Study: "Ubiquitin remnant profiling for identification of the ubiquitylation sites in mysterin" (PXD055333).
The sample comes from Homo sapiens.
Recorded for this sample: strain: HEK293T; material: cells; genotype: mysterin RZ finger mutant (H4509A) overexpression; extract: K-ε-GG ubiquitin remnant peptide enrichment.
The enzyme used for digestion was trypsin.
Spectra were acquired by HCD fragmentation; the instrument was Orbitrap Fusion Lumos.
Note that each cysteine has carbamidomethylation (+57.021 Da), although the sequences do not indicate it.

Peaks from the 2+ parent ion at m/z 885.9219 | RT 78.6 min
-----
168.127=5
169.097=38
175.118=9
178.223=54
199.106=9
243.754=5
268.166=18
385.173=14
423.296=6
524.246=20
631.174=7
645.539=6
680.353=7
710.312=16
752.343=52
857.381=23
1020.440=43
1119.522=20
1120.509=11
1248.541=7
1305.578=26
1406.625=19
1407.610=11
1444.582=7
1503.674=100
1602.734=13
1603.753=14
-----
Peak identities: 169.097 b2 | 175.118 y1 | 199.106 int(PT) | 268.166 b3 | 385.173 int(PTGE) | 524.246 y4 | 710.312 y6 | 752.343 y13 2+ | 857.381 y7 | 1020.440 y8 | 1119.522 y9 | 1248.541 y10 | 1305.578 y11 | 1406.625 y12 | 1503.674 y13 | 1602.734 y14
Peptide candidates: {"APVPTGEVYFADSFDR": "confident, 99%"}
Modified residues: none
Molecular formula: C81H115N19O26
Calculated mass: 1769.8261 Da
Bonds covered: 11 of 15
Species: Homo sapiens
Neutral mass: 1769.829 Da
Order taken from the database: A1-P2, A11-D12, S13-D15